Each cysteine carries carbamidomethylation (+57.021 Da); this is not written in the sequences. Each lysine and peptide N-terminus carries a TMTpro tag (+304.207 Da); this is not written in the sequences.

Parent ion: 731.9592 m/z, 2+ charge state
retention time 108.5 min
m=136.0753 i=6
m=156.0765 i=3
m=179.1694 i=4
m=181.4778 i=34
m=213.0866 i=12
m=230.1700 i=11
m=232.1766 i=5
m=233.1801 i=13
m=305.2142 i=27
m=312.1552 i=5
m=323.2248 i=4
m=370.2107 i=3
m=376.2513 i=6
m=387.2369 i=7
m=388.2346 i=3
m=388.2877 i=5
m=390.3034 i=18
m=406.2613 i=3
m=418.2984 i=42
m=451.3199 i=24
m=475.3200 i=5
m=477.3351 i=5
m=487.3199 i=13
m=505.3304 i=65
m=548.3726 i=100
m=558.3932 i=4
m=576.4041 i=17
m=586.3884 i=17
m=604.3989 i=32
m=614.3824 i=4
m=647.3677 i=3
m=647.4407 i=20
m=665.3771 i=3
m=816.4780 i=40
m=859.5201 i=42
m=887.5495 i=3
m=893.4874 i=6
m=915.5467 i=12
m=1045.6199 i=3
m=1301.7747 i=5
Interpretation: LSVPDVPK, probability 99%
Calculated monoisotopic mass: 1461.9052 Da | Precursor mass error: -0.9 ppm | Matched intensity: 78% | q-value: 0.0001 | Source protein: Dedicator of cytokinesis protein 7 (Dock7, Q8R1A4) | Protein's organism: Mus musculus
Peaks accounted for: internal-PD 213.0866 | whole tag 305.2142 | internal-VPD 312.1552 | a1 390.3034 | b1 418.2984 | y1 451.3199 | a2 477.3351 | b2-H2O 487.3199 | b2 505.3304 | y2 548.3726 | a3 576.4041 | b3-H2O 586.3884 | b3 604.3989 | y3 647.4407 | b5 816.4780 | y5 859.5201 | a6 887.5495 | b6 915.5467 | y7 1045.6199

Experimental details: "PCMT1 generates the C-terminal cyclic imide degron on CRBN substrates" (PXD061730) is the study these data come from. The study's record names Homo sapiens and Mus musculus. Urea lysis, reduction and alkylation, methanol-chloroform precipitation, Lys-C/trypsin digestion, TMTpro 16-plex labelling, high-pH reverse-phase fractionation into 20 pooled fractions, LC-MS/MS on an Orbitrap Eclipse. Recorded for this sample: run type: fraction series; material: hippocampus; tmt channels: wild type and Crbn knockout mice (4 each); fraction: 14. Enzyme: trypsin. Spectra were acquired by HCD fragmentation; the instrument was Orbitrap Eclipse.